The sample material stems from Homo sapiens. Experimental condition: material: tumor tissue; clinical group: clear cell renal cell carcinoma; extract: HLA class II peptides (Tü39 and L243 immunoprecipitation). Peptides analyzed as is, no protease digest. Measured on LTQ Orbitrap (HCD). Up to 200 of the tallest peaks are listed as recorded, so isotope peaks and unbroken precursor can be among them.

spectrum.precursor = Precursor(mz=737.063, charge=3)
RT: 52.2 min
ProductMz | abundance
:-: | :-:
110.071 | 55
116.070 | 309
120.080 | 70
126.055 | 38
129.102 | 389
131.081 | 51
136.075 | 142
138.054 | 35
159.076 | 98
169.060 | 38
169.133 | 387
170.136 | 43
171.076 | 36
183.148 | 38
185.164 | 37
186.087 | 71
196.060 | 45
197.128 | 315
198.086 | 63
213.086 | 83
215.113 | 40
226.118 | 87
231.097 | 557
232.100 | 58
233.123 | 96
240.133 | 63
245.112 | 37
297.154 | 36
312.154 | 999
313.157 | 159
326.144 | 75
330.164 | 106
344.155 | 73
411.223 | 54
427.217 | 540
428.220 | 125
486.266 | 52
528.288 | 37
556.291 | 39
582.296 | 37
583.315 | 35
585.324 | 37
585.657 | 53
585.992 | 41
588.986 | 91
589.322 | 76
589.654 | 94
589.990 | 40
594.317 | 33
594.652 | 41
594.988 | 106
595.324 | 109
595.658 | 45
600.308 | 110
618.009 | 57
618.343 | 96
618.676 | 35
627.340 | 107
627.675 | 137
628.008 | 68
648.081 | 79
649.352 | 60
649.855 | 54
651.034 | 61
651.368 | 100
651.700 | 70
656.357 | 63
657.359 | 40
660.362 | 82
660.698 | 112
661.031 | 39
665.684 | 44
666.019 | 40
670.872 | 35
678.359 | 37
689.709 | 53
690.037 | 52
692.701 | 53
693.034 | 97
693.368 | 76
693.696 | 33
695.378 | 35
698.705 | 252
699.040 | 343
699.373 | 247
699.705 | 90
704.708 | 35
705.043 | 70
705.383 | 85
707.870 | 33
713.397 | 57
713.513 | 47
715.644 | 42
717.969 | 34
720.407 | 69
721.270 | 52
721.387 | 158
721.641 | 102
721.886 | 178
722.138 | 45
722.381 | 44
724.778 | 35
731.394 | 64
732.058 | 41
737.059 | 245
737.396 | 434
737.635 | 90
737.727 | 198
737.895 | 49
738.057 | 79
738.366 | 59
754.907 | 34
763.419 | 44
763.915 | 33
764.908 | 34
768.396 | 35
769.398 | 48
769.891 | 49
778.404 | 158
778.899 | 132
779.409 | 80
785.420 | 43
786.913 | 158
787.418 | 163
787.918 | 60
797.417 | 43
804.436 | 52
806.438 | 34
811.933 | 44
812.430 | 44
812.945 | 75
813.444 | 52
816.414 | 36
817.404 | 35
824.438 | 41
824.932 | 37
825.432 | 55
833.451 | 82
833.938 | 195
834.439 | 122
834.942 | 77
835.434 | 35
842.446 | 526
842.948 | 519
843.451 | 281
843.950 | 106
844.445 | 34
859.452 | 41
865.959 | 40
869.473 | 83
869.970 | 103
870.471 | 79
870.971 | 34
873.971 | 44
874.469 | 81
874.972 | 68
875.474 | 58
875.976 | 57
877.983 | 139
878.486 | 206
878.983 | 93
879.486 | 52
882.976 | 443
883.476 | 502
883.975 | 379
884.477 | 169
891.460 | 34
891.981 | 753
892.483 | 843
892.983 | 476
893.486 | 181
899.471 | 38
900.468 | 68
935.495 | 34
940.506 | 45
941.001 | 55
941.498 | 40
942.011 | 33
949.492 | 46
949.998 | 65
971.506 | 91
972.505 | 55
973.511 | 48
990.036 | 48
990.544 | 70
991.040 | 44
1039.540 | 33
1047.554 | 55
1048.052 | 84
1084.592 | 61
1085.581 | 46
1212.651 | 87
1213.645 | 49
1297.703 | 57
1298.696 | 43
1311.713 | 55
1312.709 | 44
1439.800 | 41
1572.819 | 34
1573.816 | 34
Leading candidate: GTGQKQIWRIEGSNKVPVDP
Match confidence: 0.99
Competing matches: none close
Mods: none; Molecular formula: C97H157N29O30; Calculated mass: 2208.1651 Da; Matched intensity: 57%; Backbone bonds with an ion: 14 of 19; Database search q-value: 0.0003; Source protein: Gelsolin (GSN, P06396); Stretches of unproven order: G1-T2, G3-Q4, I10-E11, G12-N14
Peak identities: 116.070 = y(1) | 131.081 = a(2) | 159.076 = b(2) | 169.133 = internal VP-CO | 170.136 = internal VP-CO iso1 | 186.087 = internal GQ | 197.128 = internal VP | 198.086 = b(3)-H2O | 213.086 = y(2)-H2O | 231.097 = y(2) | 232.100 = y(2) iso1 | 312.154 = y(3)-H2O | 313.157 = y(3)-H2O iso1 | 326.144 = b(4)-H2O | 330.164 = y(3) | 344.155 = b(4) | 411.223 = internal VPVD | 427.217 = y(4) | 428.220 = y(4) iso1 | 528.288 = b(9)++ | 582.296 = b(6)-H2O | 600.308 = b(6) | 649.352 = b(11)++ | 649.855 = b(11)++ iso1 | 695.378 = b(7)-H2O | 713.397 = b(7) | 737.059 = precursor+++ | 737.396 = precursor+++ iso1 | 737.727 = precursor+++ iso2 | 738.057 = precursor+++ iso3 | 769.398 = b(14)-H2O++ | 769.891 = b(14)-NH3++ | 778.404 = b(14)++ | 778.899 = b(14)++ iso1 | 833.938 = b(15)-NH3++ | 834.439 = b(15)-NH3++ iso1 | 834.942 = b(15)-NH3++ iso2 | 842.446 = b(15)++ | 842.948 = b(15)++ iso1 | 843.451 = b(15)++ iso2 | 843.950 = b(15)++ iso3 | 869.473 = y(15)++ | 869.970 = y(15)++ iso1 | 870.471 = y(15)++ iso2 | 870.971 = y(15)++ iso3 | 882.976 = b(16)-H2O++ | 883.476 = b(16)-H2O++ iso1 | 883.975 = b(16)-H2O++ iso2 | 884.477 = b(16)-H2O++ iso3 | 891.981 = b(16)++ | 892.483 = b(16)++ iso1 | 892.983 = b(16)++ iso2 | 893.486 = b(16)++ iso3 | 899.471 = b(8) | 940.506 = b(17)++ | 941.001 = b(17)++ iso1 | 941.498 = b(17)++ iso2 | 990.036 = b(18)++ | 990.544 = b(18)++ iso1 | 991.040 = b(18)++ iso2 | 1047.554 = b(19)++ | 1048.052 = b(19)++ iso1 | 1297.703 = b(11) | 1298.696 = b(11) iso1